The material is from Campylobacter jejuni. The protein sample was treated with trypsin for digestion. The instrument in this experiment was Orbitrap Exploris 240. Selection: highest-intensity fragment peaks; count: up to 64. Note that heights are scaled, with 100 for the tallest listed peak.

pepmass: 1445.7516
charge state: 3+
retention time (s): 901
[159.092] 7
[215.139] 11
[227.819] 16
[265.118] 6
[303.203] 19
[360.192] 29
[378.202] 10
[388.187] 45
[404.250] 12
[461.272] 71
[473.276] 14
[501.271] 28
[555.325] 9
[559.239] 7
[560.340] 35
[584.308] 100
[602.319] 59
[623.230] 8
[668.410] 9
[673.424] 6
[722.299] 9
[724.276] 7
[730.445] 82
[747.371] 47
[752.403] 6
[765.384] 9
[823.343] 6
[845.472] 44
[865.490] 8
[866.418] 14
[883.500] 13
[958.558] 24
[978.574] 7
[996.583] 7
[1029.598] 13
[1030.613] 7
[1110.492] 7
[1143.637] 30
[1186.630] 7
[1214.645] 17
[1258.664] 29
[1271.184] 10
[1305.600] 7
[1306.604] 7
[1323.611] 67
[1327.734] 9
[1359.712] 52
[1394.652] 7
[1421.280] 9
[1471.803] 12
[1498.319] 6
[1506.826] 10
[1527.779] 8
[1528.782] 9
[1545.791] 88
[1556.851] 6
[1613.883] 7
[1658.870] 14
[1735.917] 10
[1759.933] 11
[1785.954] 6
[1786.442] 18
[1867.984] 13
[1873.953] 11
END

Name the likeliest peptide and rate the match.
(pyro)-QLYLTYTDENVATSVILGKQQLNTIWTDNAIDGLVGTGVK
Probability: 99%

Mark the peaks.
159.092 is immonium W; 215.139 is internal LT; 265.118 is internal TY; 303.203 is y3; 360.192 is a3; 378.202 is internal YLT; 388.187 is b3; 404.250 is y4; 461.272 is y5; 473.276 is a4; 501.271 is b4; 560.340 is y6; 584.308 is b5-H2O; 602.319 is b5; 673.424 is y7; 730.445 is y8; 747.371 is b6-H2O; 765.384 is b6; 845.472 is y9; 958.558 is y10; 1029.598 is y11; 1110.492 is b9; 1143.637 is y12; 1214.645 is y23++; 1258.664 is y13; 1271.184 is y24++; 1305.600 is b11-H2O; 1306.604 is b11-H2O 13C; 1323.611 is b11; 1327.734 is y25++; 1359.712 is y14; 1394.652 is b12; 1498.319 is y29-NH3++; 1506.826 is y29++; 1527.779 is y15-H2O; 1528.782 is y15-H2O 13C; 1545.791 is y15; 1658.870 is y16; 1759.933 is y17; 1873.953 is y18

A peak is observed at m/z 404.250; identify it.
m/z 404.250, ion y4, the last 4 residues (TGVK), charge 1+.

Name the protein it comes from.
Major outer membrane protein (cmp, J9PEC0), residues 122 to 161 (shared; other genes: 1).

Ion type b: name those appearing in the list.
b3, b4, b5, b6, b9, b11 and b12.

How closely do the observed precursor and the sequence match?
Computed m/z 1445.7513, giving +0.2 ppm error.